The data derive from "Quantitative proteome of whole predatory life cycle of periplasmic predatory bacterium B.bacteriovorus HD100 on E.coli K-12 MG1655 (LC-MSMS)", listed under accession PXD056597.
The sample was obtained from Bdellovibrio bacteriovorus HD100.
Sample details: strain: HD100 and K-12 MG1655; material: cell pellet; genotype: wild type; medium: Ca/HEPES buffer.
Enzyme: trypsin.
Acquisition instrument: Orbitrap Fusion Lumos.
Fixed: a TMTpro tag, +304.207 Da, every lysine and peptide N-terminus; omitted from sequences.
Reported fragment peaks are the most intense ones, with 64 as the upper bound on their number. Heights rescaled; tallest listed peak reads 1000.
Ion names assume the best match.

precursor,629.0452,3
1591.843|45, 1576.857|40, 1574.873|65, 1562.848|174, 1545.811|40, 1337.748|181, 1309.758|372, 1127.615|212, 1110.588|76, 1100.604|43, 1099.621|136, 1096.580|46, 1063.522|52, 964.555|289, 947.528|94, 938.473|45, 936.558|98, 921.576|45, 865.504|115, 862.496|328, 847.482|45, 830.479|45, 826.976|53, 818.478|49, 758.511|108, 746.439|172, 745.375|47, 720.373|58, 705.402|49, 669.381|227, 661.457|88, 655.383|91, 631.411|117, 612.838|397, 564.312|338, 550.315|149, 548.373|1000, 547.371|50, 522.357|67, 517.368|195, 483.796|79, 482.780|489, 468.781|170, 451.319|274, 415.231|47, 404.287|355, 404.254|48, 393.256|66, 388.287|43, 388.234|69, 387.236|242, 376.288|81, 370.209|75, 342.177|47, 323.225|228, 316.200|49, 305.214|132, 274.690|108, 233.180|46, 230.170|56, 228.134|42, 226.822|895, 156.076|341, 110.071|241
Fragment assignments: 548.37 = y2; 482.78 = b5++; 612.84 = b7++; 1309.76 = a8; 564.31 = b6++; 964.56 = b5; 451.32 = y1; 669.38 = b8++; 1127.62 = b6; 1337.75 = b8; 1099.62 = a6; 305.21 = whole tag; 758.51 = y4; 274.69 = y2++; 936.56 = a5; 947.53 = b5-NH3; 661.46 = y3; 1110.59 = b6-NH3; 818.48 = b4-NH3; 705.40 = b3-NH3; 921.58 = y5
Proposed sequence: RFNLEYPLPK
Posterior probability: 0.99
Calculated monoisotopic mass: 1884.1118 Da | Cleavages seen: 5 of 9 | Neutral mass: 1884.114 Da | Stretches of unproven order: R1-E5